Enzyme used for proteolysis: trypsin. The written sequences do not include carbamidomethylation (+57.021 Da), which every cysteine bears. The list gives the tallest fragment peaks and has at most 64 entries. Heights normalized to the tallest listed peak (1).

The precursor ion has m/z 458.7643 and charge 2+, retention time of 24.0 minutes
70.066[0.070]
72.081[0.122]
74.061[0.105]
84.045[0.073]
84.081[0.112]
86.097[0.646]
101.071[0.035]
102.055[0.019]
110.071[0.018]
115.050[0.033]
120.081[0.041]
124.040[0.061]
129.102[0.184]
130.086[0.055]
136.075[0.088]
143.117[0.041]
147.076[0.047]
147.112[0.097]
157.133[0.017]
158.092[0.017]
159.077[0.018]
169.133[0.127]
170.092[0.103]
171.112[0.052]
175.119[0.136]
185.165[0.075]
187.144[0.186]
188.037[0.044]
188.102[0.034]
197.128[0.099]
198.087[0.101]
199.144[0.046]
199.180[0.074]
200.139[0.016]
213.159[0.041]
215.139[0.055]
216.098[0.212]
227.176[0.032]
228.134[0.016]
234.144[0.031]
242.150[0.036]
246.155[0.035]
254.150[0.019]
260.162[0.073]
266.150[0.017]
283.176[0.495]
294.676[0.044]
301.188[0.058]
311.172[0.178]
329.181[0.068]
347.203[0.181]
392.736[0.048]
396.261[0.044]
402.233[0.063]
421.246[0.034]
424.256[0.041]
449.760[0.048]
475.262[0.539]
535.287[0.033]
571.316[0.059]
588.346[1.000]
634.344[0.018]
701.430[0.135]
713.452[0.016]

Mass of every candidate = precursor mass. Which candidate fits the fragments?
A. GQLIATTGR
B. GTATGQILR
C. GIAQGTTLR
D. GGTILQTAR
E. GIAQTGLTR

D, i.e. GGTILQTAR.

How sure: 99%
Fragment assignments: y1 = 175.119, y2 = 246.155, y3 = 347.203, y4 = 475.262, y5 = 588.346, y5++ = 294.676, y6 = 701.430, b2 = 115.050, b3 = 216.098, b4 = 329.181, y1-NH3 = 158.092, y5-NH3 = 571.316, y7-H2O++ = 392.736, y8-H2O++ = 421.246, b3-H2O = 198.087, b4-H2O = 311.172, b5-H2O = 424.256, a3 = 188.102, a4 = 301.188, p-H2O++ = 449.760, internal GT = 159.077, internal TI-CO = 187.144, internal TI-H2O = 197.128, internal IL-CO = 199.180, internal TI = 215.139, internal IL = 227.176, internal LQ = 242.150, T immonium = 74.061, Q-NH3 immonium = 84.045, L/I immonium = 86.097, Q immonium = 101.071